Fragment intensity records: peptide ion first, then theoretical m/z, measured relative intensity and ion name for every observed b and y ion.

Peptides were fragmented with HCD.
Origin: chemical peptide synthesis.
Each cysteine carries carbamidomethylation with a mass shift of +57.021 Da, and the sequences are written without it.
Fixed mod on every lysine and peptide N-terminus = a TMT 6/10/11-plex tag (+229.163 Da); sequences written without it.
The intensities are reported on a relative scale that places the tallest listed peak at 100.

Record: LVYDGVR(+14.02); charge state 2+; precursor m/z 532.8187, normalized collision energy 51
mz=189.135 int=100 y1
mz=288.203 int=3 y2
mz=343.254 int=55 b1
mz=345.224 int=64 y3
mz=442.323 int=36 b2
mz=460.251 int=3 y4
mz=605.386 int=7 b3
mz=623.315 int=4 y5
mz=720.413 int=17 b4
mz=722.383 int=2 y6
mz=777.434 int=4 b5

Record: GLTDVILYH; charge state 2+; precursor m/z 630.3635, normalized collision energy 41
mz=156.077 int=62 y1
mz=287.192 int=4 b1
mz=319.140 int=10 y2
mz=400.276 int=6 b2
mz=432.224 int=1 y3
mz=501.323 int=4 b3
mz=616.350 int=100 b4
mz=715.419 int=50 b5
mz=828.503 int=22 b6
mz=941.587 int=4 b7

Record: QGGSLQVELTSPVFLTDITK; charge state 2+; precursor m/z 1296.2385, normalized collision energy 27
mz=358.229 int=35 b1
mz=376.276 int=55 y1
mz=415.250 int=9 b2
mz=472.272 int=8 b3
mz=477.323 int=43 y2
mz=559.304 int=20 b4
mz=590.407 int=100 y3
mz=672.388 int=43 b5
mz=705.434 int=23 y4
mz=800.446 int=56 b6
mz=806.482 int=32 y5
mz=899.515 int=65 b7
mz=919.566 int=25 y6
mz=1028.557 int=53 b8
mz=1066.635 int=27 y7
mz=1141.641 int=49 b9
mz=1242.689 int=53 b10
mz=1262.756 int=75 y9
mz=1329.721 int=51 b11
mz=1349.788 int=46 y10
mz=1450.835 int=33 y11
mz=1525.842 int=7 b13
mz=1563.920 int=19 y12
mz=1692.962 int=18 y13

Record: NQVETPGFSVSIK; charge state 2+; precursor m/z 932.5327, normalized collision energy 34
mz=344.213 int=49 b1
mz=376.276 int=100 y1
mz=472.272 int=82 b2
mz=489.360 int=28 y2
mz=532.321 int=2 y8 2+
mz=571.340 int=60 b3
mz=576.392 int=60 y3
mz=675.460 int=14 y4
mz=700.383 int=85 b4
mz=762.492 int=21 y5
mz=801.430 int=85 b5
mz=898.483 int=1 b6
mz=909.561 int=8 y6
mz=955.505 int=6 b7
mz=966.582 int=7 y7
mz=1063.635 int=74 y8
mz=1102.573 int=10 b8
mz=1164.683 int=21 y9
mz=1189.605 int=7 b9
mz=1288.673 int=7 b10
mz=1293.725 int=18 y10
mz=1375.706 int=5 b11
mz=1392.794 int=7 y11
mz=1520.852 int=3 y12

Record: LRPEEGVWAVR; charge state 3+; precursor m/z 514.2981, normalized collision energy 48
mz=175.119 int=100 y1
mz=250.181 int=5 b2 2+
mz=274.187 int=10 y2
mz=343.254 int=28 b1
mz=345.224 int=26 y3
mz=363.229 int=8 b4 2+
mz=427.750 int=9 b5 2+
mz=456.261 int=37 b6 2+
mz=499.355 int=5 b2
mz=505.795 int=18 b7 2+
mz=521.769 int=1 y9 2+
mz=531.304 int=28 y4
mz=598.835 int=8 b8 2+
mz=599.820 int=1 y10 2+
mz=630.372 int=4 y5
mz=634.353 int=2 b9 2+
mz=687.394 int=15 y6
mz=725.451 int=2 b4
mz=816.436 int=9 y7
mz=911.515 int=9 b6
mz=945.479 int=4 y8
mz=1010.583 int=6 b7
mz=1042.532 int=11 y9

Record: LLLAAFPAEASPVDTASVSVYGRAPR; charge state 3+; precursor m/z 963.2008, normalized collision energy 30
mz=343.254 int=33 b1
mz=456.338 int=17 b2
mz=569.422 int=17 b3
mz=632.344 int=67 y12 2+
mz=640.460 int=17 b4
mz=711.497 int=33 b5
mz=858.565 int=50 b6
mz=866.952 int=17 y17 2+
mz=931.474 int=100 y18 2+
mz=1015.519 int=67 y20 2+
mz=1089.053 int=17 y21 2+
mz=1124.572 int=33 y22 2+
mz=1160.090 int=50 y23 2+
mz=1216.632 int=33 y24 2+
mz=1273.174 int=33 y25 2+

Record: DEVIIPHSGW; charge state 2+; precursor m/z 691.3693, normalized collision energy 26
mz=205.097 int=3 y1
mz=345.197 int=2 b1
mz=349.151 int=2 y3
mz=474.240 int=4 b2
mz=486.210 int=6 y4
mz=517.298 int=22 b7 2+
mz=560.814 int=21 b8 2+
mz=573.308 int=12 b3
mz=583.262 int=55 y5
mz=589.324 int=12 b9 2+
mz=686.392 int=48 b4
mz=696.346 int=4 y6
mz=799.476 int=100 b5
mz=896.529 int=2 b6
mz=1033.588 int=4 b7

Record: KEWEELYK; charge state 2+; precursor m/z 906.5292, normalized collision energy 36
mz=376.276 int=100 y1
mz=539.339 int=45 y2
mz=580.821 int=20 b5 2+
mz=587.428 int=30 b1
mz=637.363 int=13 b6 2+
mz=652.423 int=20 y3
mz=716.471 int=29 b2
mz=781.466 int=26 y4
mz=902.550 int=14 b3
mz=910.508 int=14 y5
mz=1031.593 int=26 b4
mz=1096.588 int=23 y6
mz=1160.635 int=41 b5
mz=1225.630 int=17 y7
mz=1273.719 int=34 b6
mz=1436.783 int=15 b7